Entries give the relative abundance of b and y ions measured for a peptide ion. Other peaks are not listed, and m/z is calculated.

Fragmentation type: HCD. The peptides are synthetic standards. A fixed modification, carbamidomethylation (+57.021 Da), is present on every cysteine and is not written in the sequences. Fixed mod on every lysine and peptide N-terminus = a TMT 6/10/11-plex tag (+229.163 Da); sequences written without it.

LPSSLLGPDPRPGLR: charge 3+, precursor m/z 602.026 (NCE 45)
175.119	26	y1
221.642	2	y4++
288.203	1	y2
299.693	4	y5++
343.254	33	b1
345.224	3	y3
348.219	100	y6++
440.307	2	b2
442.277	59	y4
527.339	6	b3
614.371	19	b4
695.431	9	y6
727.455	9	b5
840.539	3	b6
897.561	1	b7

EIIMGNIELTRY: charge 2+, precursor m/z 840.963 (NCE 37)
182.081	1	y1
338.182	6	y2
359.213	100	b1
439.230	7	y3
472.297	60	b2
483.256	1	y8++
552.314	22	y4
585.381	44	b3
681.357	4	y5
716.421	17	b4
750.426	6	b11++
773.443	13	b5
794.441	3	y6
887.486	36	b6
908.484	2	y7
965.505	14	y8
1000.570	9	b7
1096.546	17	y9
1129.612	14	b8
1209.630	18	y10
1242.697	3	b9
1322.714	16	y11
1343.744	2	b10

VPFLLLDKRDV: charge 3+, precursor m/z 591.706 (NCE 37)
329.239	49	b1
373.740	100	y4++
431.253	4	y5++
487.795	1	y6++
544.337	2	y7++
573.360	15	b3
600.879	2	y8++
674.414	5	y9++
686.444	20	b4
692.952	4	b8++
722.940	73	y10++
746.472	4	y4
799.528	10	b5
861.499	2	y5
974.583	2	y6
1027.639	20	b7
1087.667	2	y7
1200.751	2	y8

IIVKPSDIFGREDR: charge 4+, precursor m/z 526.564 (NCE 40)
175.119	52	y1
288.148	1	y4++
290.146	24	y2
316.659	3	y5++
343.254	21	b1
390.193	6	y6++
419.188	5	y3
446.735	91	y7++
456.338	24	b2
456.836	47	b4++
504.249	2	y8++
516.949	2	y11+++
547.765	1	y9++
548.878	4	b6++
549.972	4	y12+++
555.407	12	b3
562.355	4	b11+++
587.667	11	y13+++
596.291	9	y10++
605.370	3	b12+++
606.392	100	b7++
643.712	15	b13+++
662.934	8	b8++
779.379	1	y6
824.454	2	y12++
880.996	2	y13++
892.464	1	y7
1191.575	2	y10

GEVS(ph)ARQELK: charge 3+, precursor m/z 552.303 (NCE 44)
245.184	3	y2++
287.192	18	b1
373.734	1	y4++
376.276	100	y1
416.234	68	b2
451.785	5	y5++
487.303	31	y6++
489.360	66	y2
515.303	22	b3
618.402	29	y3
746.461	21	y4

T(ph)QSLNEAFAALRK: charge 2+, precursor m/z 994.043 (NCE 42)
376.276	100	y1
411.184	18	b1
503.324	10	y7++
532.377	11	y2
626.275	6	b3
645.461	8	y3
716.498	9	y4
724.925	3	y11++
787.535	13	y5
788.954	5	y12++
934.604	11	y6
1005.641	29	y7
1134.683	8	y8
1248.726	12	y9
1361.810	6	y10
1448.842	7	y11
1576.901	6	y12

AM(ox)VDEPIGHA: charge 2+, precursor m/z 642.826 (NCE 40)
227.114	100	y2
284.135	76	y3
301.207	29	b1
397.219	4	y4
448.243	18	b2
494.272	23	y5
547.311	13	b3
623.315	5	y6
662.338	36	b4
791.381	65	b5
888.433	10	b6
1001.518	9	b7
1058.539	12	b8

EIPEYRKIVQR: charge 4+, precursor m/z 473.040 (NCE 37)
175.119	16	y1
303.178	3	y2
359.213	24	b1
397.922	52	y7+++
402.246	4	y3
436.798	9	y5++
472.297	34	b2
473.287	100	y9+++
496.638	2	b8+++
510.982	7	y10+++
515.330	7	y4
529.661	2	b9+++
569.350	2	b3
572.347	9	b10+++
596.380	1	y7++
687.911	2	b7++
698.392	26	b4
709.427	9	y9++
765.970	4	y10++
861.456	1	b5

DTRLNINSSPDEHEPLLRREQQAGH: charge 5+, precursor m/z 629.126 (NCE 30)
156.077	100	y1
284.135	4	y3
301.677	4	b3++
345.197	30	b1
415.240	13	b5++
435.578	11	y11+++
471.782	9	b6++
478.592	2	y12+++
524.278	23	y13+++
528.804	23	b7++
567.292	21	y14+++
570.287	9	b13+++
572.320	28	b8++
602.346	19	b3
613.301	9	b14+++
615.836	42	b9++
637.986	9	y16+++
652.863	57	y11++
664.362	4	b10++
717.384	30	y12++
721.875	75	b11++
785.914	23	y13++
786.397	58	b12++
850.435	13	y14++
899.459	6	y23+++
907.948	19	y15++
956.475	9	y16++

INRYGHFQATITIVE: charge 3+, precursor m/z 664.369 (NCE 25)
148.060	32	y1
247.129	58	y2
360.213	4	y3
461.261	3	y4
658.857	6	b9++
709.381	21	b10++
765.923	23	b11++
816.446	100	b12++
872.988	67	b13++
922.523	17	b14++